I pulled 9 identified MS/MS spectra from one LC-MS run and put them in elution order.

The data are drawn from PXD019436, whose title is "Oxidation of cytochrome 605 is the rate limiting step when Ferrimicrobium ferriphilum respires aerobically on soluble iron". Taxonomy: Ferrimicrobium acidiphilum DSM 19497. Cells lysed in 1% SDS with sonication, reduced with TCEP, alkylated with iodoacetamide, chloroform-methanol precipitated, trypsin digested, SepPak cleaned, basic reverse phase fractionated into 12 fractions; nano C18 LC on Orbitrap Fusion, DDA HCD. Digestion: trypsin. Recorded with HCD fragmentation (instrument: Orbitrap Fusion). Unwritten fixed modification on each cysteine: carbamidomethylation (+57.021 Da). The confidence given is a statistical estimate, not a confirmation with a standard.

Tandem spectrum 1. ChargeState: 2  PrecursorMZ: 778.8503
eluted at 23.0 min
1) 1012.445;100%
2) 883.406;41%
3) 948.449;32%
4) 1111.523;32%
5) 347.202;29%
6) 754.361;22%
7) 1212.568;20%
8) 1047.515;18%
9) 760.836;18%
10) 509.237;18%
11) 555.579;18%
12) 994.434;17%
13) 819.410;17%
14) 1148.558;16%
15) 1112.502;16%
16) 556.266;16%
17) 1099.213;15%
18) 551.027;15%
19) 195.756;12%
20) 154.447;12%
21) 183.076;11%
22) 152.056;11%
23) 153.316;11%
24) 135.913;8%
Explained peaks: 183.076 b2-H2O; 347.202 y3; 556.266 y9++; 754.361 y6; 819.410 y7-CH4SO; 883.406 y7; 948.449 y8-CH4SO; 994.434 y8-H2O; 1012.445 y8; 1047.515 y9-CH4SO; 1111.523 y9; 1212.568 y10
Best hit: EAGSTVEEM[Oxidation]M[Oxidation]IATR, 0.90

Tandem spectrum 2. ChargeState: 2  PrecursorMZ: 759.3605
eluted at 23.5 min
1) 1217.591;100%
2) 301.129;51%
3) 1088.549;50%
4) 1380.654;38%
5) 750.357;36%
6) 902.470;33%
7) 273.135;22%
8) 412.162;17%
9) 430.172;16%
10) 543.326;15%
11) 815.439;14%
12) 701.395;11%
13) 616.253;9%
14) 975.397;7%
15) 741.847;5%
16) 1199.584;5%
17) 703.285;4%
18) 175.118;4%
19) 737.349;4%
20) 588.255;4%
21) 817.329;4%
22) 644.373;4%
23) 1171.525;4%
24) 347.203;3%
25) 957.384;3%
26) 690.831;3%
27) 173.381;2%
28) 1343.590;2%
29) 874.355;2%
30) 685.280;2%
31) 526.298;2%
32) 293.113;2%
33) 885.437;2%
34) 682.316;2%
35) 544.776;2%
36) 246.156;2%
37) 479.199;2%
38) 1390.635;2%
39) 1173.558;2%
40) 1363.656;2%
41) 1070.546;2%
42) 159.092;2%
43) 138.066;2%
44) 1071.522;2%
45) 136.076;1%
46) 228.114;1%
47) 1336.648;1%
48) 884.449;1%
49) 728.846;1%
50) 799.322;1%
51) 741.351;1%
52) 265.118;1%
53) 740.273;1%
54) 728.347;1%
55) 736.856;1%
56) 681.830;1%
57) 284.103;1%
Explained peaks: 136.076 immonium Y; 159.092 immonium W; 175.118 y1; 246.156 y2; 265.118 internal-YE-CO; 273.135 a2; 293.113 internal-YE; 301.129 b2; 347.203 y3; 412.162 b3-H2O; 430.172 b3; 479.199 b8-H2O++; 526.298 y5-NH3; 543.326 y5; 544.776 y10++; 588.255 a4; 616.253 b4; 644.373 y6; 681.830 y12-H2O++; 682.316 y12-NH3++; 685.280 b5-H2O; 690.831 y12++; 701.395 y7; 703.285 b5; 750.357 parent-H2O++; 799.322 b6-H2O; 815.439 y8; 817.329 b6; 874.355 b7; 885.437 y9-NH3; 902.470 y9; 957.384 b8-H2O; 975.397 b8; 1070.546 y10-H2O; 1071.522 y10-NH3; 1088.549 y10; 1171.525 b10; 1199.584 y11-H2O; 1217.591 y11; 1380.654 y12
Best hit: HYEWSNGTPVTAR, 0.99

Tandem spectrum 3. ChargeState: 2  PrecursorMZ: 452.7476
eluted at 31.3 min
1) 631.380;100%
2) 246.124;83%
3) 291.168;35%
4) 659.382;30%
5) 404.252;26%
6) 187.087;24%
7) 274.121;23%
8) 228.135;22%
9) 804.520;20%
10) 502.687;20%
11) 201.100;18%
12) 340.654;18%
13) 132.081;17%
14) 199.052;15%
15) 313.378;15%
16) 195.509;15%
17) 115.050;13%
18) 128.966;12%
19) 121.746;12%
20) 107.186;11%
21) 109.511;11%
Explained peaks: 228.135 internal-NI; 246.124 a2; 274.121 b2; 291.168 y3; 404.252 y4; 631.380 y6
Best hit: SWNILGSK, 0.90

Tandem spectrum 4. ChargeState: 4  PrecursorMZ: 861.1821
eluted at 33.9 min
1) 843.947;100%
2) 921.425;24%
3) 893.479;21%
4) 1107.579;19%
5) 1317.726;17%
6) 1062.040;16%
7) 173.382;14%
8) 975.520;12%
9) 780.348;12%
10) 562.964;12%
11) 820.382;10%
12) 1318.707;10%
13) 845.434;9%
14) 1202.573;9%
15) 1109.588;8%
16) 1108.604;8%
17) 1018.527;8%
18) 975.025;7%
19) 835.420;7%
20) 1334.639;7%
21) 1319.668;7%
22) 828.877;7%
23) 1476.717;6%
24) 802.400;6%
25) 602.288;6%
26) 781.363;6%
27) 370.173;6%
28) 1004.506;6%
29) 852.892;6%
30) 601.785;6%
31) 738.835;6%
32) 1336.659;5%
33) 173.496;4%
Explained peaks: 370.173 internal-PSNA; 562.964 y15+++; 601.785 b10-H2O++; 602.288 b10-H2O++ M+1; 738.835 b13-NH3++; 820.382 b14-NH3++; 828.877 b14++; 835.420 y15-NH3++; 843.947 y15++; 893.479 y16++; 921.425 b7; 975.025 y17++; 975.520 y17++ M+1; 1018.527 y18++; 1062.040 y19++; 1107.579 y9; 1202.573 b10-H2O; 1317.726 y11
Best hit: KEYEELEPTTVSSYVPSNAPIPDHEVIIER, 0.90

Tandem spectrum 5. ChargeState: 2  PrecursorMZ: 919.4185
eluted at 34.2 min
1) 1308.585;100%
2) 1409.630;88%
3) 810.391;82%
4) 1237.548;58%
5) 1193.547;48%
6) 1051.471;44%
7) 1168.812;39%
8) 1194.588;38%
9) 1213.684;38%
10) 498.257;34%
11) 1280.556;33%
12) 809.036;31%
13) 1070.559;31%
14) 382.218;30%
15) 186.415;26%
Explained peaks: 498.257 internal-PLTAD; 810.391 y15++; 1237.548 y11; 1308.585 y12; 1409.630 y13
Best hit: SMPLTADAESEMLASER, 0.90

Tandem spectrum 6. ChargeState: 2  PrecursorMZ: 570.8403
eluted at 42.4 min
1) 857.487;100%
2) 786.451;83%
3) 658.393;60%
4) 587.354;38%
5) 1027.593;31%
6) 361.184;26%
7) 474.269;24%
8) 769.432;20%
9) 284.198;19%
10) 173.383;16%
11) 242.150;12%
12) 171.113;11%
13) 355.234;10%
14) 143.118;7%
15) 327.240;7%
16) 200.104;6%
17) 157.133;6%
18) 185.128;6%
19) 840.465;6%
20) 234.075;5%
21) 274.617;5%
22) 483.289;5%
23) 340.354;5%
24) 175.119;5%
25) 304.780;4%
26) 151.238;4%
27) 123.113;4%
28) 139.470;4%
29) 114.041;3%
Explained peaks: 143.118 a2; 157.133 internal-LA-CO; 171.113 b2; 175.119 y1; 185.128 internal-LA; 200.104 internal-AQ; 242.150 internal-GLA; 284.198 b3; 327.240 a4; 355.234 b4; 361.184 y3; 474.269 y4; 483.289 b5; 587.354 y5; 658.393 y6; 769.432 y7-NH3; 786.451 y7; 840.465 y8-NH3; 857.487 y8; 1027.593 y10
Best hit: LGLAQALLGER, 0.99

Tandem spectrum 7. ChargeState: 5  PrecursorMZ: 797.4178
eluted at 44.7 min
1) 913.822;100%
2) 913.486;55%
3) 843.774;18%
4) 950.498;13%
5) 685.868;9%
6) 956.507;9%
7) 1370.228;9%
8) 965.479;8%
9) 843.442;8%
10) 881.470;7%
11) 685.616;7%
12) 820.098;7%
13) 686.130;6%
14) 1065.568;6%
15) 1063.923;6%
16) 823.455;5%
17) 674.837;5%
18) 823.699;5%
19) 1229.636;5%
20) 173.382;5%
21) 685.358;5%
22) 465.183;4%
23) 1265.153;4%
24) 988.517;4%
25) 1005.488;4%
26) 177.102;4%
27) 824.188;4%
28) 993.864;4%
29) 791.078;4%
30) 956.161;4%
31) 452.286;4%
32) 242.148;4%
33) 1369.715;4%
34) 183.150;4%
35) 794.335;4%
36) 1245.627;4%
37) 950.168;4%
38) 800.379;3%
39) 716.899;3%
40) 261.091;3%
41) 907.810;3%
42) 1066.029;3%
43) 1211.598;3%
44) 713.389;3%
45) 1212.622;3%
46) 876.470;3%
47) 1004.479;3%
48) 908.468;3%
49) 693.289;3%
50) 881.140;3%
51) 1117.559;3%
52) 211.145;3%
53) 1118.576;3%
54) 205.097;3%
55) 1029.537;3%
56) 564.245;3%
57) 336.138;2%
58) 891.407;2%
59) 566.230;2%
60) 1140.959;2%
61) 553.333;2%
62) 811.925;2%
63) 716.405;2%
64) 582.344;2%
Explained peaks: 177.102 a2; 205.097 b2; 242.148 internal-GAI; 336.138 b3; 452.286 internal-PILQ; 465.183 b4; 564.245 b5; 582.344 y4; 674.837 y11++; 693.289 b6; 794.335 b7; 843.442 y23+++; 843.774 y23+++ M+1; 881.140 y24+++; 881.470 y24+++ M+1; 891.407 b8; 913.486 y25+++; 913.822 y25+++ M+1; 956.161 y26+++; 965.479 y16++; 993.864 y27+++; 1004.479 b9; 1029.537 y17++; 1063.923 y29+++; 1117.559 b10; 1211.598 y10; 1245.627 b11; 1369.715 y25++; 1370.228 y25++ M+1
Best hit: GFMEVETPILQPIASGAIAKPFVTHHNALDTDFFLR, 0.90

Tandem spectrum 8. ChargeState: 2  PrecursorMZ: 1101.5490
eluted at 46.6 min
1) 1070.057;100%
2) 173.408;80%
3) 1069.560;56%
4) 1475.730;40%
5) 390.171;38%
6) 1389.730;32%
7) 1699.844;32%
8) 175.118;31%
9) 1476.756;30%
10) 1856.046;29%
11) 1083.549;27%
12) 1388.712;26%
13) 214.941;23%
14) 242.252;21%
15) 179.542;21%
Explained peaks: 175.118 y1; 390.171 b3; 1388.712 y11; 1475.730 y12; 1699.844 y14
Best hit: M[Oxidation]ELLSHSFYLFINSLTDR, 0.90

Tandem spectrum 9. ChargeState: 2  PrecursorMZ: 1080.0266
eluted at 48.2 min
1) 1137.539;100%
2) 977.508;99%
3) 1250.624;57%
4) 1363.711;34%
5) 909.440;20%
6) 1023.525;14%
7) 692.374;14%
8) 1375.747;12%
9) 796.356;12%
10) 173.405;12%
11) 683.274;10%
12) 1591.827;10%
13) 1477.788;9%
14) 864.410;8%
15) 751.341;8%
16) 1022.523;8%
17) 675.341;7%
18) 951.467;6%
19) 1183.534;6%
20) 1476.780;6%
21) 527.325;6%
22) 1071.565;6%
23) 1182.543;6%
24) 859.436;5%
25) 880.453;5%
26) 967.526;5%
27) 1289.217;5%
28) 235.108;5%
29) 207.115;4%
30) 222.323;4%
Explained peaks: 207.115 a2; 235.108 b2; 675.341 y6-NH3; 683.274 b6; 692.374 y6; 796.356 b7; 880.453 y8; 909.440 b8; 977.508 y9; 1022.523 b9; 1137.539 y10; 1182.543 b10; 1250.624 y11; 1363.711 y12; 1476.780 y13; 1477.788 y13 M+1; 1591.827 y14
Best hit: AYADFDLLLCPTSPTTAFR, 0.99